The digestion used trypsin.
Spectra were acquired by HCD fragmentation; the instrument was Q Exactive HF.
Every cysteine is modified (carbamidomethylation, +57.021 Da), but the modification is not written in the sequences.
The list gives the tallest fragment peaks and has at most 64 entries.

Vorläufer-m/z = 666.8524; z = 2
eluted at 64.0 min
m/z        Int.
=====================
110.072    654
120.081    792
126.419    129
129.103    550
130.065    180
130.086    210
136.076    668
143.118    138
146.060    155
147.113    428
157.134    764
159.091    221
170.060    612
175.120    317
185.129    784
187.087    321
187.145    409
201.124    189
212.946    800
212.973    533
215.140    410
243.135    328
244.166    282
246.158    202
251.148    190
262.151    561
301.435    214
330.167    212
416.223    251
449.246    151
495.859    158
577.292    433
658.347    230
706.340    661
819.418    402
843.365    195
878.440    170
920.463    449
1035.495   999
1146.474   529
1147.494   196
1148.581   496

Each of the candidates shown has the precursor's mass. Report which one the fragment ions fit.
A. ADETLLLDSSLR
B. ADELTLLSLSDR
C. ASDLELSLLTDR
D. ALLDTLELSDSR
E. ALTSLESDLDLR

D. Number of matched b and y ions: 2 for A, 2 for B, 1 for C, 9 for D and 3 for E.

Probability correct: 99%
Annotated peaks: y9 (1035.50) | b2 (185.13) | a2 (157.13) | y6 (706.34) | y2 (262.15) | y10 (1148.58) | y8 (920.46) | y5 (577.29) | y7 (819.42) | y1 (175.12) | precursor-NH3^2 (658.35) | internal LDT (330.17)